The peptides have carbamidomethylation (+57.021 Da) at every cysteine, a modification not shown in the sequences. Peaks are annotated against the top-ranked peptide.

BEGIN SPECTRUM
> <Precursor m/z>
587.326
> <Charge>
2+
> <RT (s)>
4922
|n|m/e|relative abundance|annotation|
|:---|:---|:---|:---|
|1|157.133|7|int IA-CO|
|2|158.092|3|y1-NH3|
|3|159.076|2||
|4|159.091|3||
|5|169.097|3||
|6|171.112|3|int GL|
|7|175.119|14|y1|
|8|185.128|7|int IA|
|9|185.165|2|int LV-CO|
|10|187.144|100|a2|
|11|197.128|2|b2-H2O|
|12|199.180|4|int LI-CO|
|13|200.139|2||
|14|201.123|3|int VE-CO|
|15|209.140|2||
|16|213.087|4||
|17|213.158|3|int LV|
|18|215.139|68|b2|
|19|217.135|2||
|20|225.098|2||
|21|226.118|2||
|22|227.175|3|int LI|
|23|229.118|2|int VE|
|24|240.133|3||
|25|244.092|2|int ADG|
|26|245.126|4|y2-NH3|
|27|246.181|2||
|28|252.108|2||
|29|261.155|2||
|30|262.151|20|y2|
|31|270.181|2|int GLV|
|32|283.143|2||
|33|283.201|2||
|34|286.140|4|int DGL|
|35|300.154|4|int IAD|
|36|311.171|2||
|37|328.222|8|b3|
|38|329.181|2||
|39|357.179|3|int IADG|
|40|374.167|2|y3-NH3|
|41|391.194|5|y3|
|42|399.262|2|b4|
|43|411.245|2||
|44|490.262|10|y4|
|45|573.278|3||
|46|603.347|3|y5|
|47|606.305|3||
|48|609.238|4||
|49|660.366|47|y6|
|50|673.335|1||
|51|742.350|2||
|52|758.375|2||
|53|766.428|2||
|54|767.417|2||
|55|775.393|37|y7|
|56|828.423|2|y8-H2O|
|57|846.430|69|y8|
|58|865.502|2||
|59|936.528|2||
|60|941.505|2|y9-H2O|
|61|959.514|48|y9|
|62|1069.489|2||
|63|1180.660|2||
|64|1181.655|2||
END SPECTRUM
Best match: TLIADGLVESR - 99%
Mods: none | Formula: C50H88N14O18 | Backbone bonds with an ion: 9 of 10 | Protein match: Transcriptional regulator PetP (petP, Q5LX37) | Precursor neutral mass: 1172.637 Da

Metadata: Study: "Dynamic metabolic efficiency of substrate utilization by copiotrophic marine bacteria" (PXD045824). Species in the dataset: Alteromonas macleodii and Ruegeria pomeroyi DSS-3. Recorded for this sample: strain: DSS-3; material: cells; medium: acetate. Digest: trypsin. Measured on Orbitrap Fusion.